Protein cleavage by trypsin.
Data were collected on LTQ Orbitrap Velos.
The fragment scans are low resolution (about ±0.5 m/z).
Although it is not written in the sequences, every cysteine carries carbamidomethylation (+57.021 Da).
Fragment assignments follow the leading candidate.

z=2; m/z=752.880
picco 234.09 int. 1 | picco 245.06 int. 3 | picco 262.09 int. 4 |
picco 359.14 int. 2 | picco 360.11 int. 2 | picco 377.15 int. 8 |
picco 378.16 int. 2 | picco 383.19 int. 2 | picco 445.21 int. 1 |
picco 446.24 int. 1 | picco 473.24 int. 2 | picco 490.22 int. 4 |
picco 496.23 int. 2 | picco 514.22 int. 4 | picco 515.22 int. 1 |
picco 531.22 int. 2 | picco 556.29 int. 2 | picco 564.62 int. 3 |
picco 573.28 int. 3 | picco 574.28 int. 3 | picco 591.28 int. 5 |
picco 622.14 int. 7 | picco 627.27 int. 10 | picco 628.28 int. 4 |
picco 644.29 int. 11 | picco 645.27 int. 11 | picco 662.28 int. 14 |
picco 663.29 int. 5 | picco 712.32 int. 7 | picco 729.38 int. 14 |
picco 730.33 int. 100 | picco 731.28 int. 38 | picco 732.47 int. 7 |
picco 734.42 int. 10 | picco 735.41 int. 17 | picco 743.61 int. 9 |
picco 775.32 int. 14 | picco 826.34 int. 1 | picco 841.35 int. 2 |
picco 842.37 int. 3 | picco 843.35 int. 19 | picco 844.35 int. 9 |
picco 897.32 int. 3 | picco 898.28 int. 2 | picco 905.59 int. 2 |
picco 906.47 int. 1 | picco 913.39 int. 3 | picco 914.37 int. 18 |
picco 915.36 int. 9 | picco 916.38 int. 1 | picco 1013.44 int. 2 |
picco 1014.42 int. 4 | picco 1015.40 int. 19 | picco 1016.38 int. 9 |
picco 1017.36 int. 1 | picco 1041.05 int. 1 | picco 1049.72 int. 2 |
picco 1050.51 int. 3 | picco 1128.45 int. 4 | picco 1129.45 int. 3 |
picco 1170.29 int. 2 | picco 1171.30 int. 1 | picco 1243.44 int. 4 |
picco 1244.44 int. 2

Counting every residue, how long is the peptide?
Its length is 13 residues.

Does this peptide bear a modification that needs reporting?
Yes. Modification list: a SILAC label on K13.

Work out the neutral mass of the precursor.
Multiplying (m/z − 1.00728) by 2 gives a neutral mass of 1503.745 Da.

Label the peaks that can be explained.
  730.33 y6
  731.28 y6+i
  843.35 y7
  1015.40 y9 or b9-NH3
  914.37 y8
  775.32 b7
  662.28 b6
  644.29 b6-H2O
  743.61 prec-H2O(2+)
  844.35 y7+i
  915.36 y8+i
  377.15 b3
  712.32 y6-H2O
  663.29 b6+i
  591.28 b5
  1128.45 y10
  262.09 b2
  1014.42 b9-H2O
  490.22 b4
  897.32 y8-NH3
  574.28 b5-NH3
  1129.45 y10+i
  573.28 b5-H2O
  245.06 b2-NH3
  898.28 y8-NH3+i
  378.16 b3+i
  234.09 a2

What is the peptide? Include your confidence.
NFDLTAIPCANHK[Label:2H(4)] (0.99)